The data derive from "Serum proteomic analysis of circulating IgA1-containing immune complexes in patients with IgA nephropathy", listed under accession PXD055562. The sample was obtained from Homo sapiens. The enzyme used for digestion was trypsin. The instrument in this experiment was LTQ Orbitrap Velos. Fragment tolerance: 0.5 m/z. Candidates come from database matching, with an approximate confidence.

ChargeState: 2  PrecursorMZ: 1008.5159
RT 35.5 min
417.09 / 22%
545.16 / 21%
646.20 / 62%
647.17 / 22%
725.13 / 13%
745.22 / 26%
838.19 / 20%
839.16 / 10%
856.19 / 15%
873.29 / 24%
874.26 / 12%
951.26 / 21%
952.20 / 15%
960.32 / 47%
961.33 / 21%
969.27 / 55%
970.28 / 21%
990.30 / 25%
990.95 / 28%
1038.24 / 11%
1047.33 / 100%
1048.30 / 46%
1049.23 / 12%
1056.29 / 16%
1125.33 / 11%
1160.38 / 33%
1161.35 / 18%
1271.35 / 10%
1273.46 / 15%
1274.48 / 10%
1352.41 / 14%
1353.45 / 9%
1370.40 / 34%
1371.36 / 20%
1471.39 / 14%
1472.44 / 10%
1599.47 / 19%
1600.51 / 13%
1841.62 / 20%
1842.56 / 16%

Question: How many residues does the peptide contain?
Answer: Number of residues: 17.

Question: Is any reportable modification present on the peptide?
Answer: Nope.

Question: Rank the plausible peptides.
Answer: EQVQEELLSSQVTQELR, 99%

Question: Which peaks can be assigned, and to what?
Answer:
| m/z | ion |
|---|---|
| 417.09 | y3+ |
| 545.16 | y4+ |
| 646.20 | y5+ |
| 647.17 | y5+ 13C |
| 725.13 | b6-H2O+ |
| 745.22 | y6+ |
| 838.19 | b7-H2O+ |
| 856.19 | b7+ |
| 873.29 | y7+ |
| 874.26 | y7+ 13C |
| 951.26 | b8-H2O+ |
| 952.20 | b8-H2O+ 13C |
| 960.32 | y8+ |
| 961.33 | y8+ 13C |
| 969.27 | b8+ |
| 970.28 | b8+ 13C |
| 1038.24 | b9-H2O+ |
| 1047.33 | y9+ |
| 1048.30 | y9+ 13C |
| 1056.29 | b9+ |
| 1125.33 | b10-H2O+ |
| 1160.38 | y10+ |
| 1161.35 | y10+ 13C |
| 1271.35 | b11+ |
| 1273.46 | y11+ |
| 1274.48 | y11+ 13C |
| 1352.41 | b12-H2O+ |
| 1370.40 | b12+ |
| 1371.36 | b12+ 13C |
| 1471.39 | b13+ |
| 1472.44 | b13+ 13C |
| 1599.47 | b14+ |
| 1600.51 | b14+ 13C |
| 1841.62 | b16+ |
| 1842.56 | b16+ 13C |

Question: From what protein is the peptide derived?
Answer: Apolipoprotein E (APOE, P02649), residues 63 to 79.